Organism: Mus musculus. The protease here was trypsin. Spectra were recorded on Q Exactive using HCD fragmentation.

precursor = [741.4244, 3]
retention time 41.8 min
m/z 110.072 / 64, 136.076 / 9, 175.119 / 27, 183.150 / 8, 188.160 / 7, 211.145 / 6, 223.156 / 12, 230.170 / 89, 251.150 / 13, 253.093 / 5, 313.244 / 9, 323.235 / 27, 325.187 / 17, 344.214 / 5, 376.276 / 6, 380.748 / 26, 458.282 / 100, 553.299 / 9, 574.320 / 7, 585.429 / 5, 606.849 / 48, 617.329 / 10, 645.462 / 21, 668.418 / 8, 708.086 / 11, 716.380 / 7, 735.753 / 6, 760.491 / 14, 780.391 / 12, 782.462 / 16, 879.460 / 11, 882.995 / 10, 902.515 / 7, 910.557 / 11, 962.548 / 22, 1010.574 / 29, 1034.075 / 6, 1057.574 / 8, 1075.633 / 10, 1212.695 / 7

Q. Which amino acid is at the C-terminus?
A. R, that is, arginine.

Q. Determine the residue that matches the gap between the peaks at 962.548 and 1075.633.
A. The gap is 113.085, which matches leucine or isoleucine (L/I), residue mass 113.084.

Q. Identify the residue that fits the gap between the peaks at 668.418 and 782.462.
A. gap=114.044; residue=asparagine (N); residue mass=114.043

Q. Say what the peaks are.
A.
y1 +R: 175.12
y3 +K(tmt)L: 645.46
y3^2: 323.24
y4 +D: 760.49
y4^2: 380.75
y6 +SD: 962.55
y7 +L: 1075.63
y8 +H: 1212.70
y8^2: 606.85
y13^2: 883.00
b1 +(tmt)-K(succ): 458.28
b3 +PL: 668.42
b4 +N: 782.46
b6 +ID: 1010.57
b7^2 +H: 574.32
p-NH3^3: 735.75
int PL-CO: 183.15
int PL: 211.15
int HL-CO: 223.16
int HL: 251.15
int DH: 253.09
int PLN: 325.19
int PLNID: 553.30
imm. H: 110.07
intact tag: 230.17

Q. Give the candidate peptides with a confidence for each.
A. {"(tmt)-K(succ)PLNIDHLSDDK(tmt)LR": "90%"}

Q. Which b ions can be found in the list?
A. b1, b3, b4, b6 and b7.

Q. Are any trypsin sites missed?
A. 1 (after K12).

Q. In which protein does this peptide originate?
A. Troponin T, fast skeletal muscle (Tnnt3, Q9QZ47), residues 198 to 211.